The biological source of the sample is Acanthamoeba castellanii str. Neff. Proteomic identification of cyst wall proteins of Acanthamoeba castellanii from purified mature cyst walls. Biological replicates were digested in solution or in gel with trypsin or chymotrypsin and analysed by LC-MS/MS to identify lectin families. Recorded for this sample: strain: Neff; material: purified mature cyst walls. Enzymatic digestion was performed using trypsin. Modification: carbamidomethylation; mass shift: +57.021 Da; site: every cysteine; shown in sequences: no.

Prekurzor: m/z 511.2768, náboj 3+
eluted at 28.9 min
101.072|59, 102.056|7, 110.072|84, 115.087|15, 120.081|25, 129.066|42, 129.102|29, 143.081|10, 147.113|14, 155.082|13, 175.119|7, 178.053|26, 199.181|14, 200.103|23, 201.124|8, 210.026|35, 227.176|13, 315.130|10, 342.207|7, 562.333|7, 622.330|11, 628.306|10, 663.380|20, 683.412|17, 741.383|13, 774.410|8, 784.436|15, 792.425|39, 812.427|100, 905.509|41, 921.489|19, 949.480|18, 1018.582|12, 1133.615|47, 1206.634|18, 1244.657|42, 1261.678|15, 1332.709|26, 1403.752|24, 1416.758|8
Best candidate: GAAAQDLLETWTKK 99%
PTMs: none
Elemental formula: C68H110N18O22
Calculated monoisotopic mass: 1530.8042 Da
Error: +2.8 ppm
Explained intensity: 53%
Backbone bonds with an ion: 9 of 13
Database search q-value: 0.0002
From protein: Universal stress domain containing protein (ACA1_399900, L8GID1)
Location: 42-55
Organism: Acanthamoeba castellanii
Measured neutral mass: 1530.809 Da
Residues the ladder does not order: G1-A2, D6-L7, W11-K13
Explained peaks: 147.113 -> y_1 | 562.333 -> y_4 | 663.380 -> y_5 | 792.425 -> y_6 | 905.509 -> y_7 | 1133.615 -> y_9 | 1261.678 -> y_10 | 1332.709 -> y_11 | 1403.752 -> y_12 | 129.066 -> b_2 | 200.103 -> b_3 | 129.102 -> y_1-H2O | 774.410 -> y_6-H2O | 1244.657 -> y_10-NH3 | 101.072 -> a_2 | 115.087 -> int. AA-CO | 143.081 -> int. AA | 199.181 -> int. LL-CO | 227.176 -> int. LL | 315.130 -> int. AQD | 102.056 -> Imm-E